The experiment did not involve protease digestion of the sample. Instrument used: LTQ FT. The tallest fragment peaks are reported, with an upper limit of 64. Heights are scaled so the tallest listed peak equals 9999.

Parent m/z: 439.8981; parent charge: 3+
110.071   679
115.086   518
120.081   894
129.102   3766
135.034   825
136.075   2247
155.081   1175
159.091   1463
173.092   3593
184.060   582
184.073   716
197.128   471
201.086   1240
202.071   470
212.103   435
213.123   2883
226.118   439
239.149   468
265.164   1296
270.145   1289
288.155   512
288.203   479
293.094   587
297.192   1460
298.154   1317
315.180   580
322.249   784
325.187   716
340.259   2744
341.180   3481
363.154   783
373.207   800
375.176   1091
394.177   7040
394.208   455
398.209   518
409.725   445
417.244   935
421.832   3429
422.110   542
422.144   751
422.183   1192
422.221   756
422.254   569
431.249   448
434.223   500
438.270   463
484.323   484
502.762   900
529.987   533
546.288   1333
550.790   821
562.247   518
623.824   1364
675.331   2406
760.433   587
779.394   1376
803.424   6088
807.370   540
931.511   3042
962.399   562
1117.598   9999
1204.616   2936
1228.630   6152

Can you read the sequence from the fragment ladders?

Precursor m/z 439.8981, charge 3+, neutral mass 1316.672 Da.

Beginning at water plus a proton (19.018), read the y ions from the C-terminus:
y2 288.203: +269.185 = tentatively L/I + R, order unknown
y3 417.244: +129.041 = E
y4 546.288: +129.044 = E
y5 675.331: +129.043 = E
y6 803.424: +128.093 = K
y7 931.511: +128.087 = K
y8 1117.598: +186.087 = W
From the last y ion to the whole peptide (MH+): 200.08 = tentatively A + E, or C + P, order unknown

So far the sequence reads <200.08>WKKEEE<269.185>, with masses in place of the unread parts.

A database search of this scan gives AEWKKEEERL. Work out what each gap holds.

- AE: calculated 200.080, observed 200.08
- RL: calculated 269.185, observed 269.185
Its calculated mass is 1316.672 Da, and the precursor gives 1316.672.

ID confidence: almost certain
Assignments: 288.203 is y2 | 417.244 is y3 | 546.288 is y4 | 675.331 is y5 | 803.424 is y6 | 931.511 is y7 | 1117.598 is y8 | 373.207 is y8+++ | 623.824 is y9++ | 201.086 is b2 | 550.790 is y8-NH3++ | 1228.630 is y9-H2O | 173.092 is a2 | 434.223 is prec-NH3+++ | 315.180 is internal-WK | 159.091 is imm(W)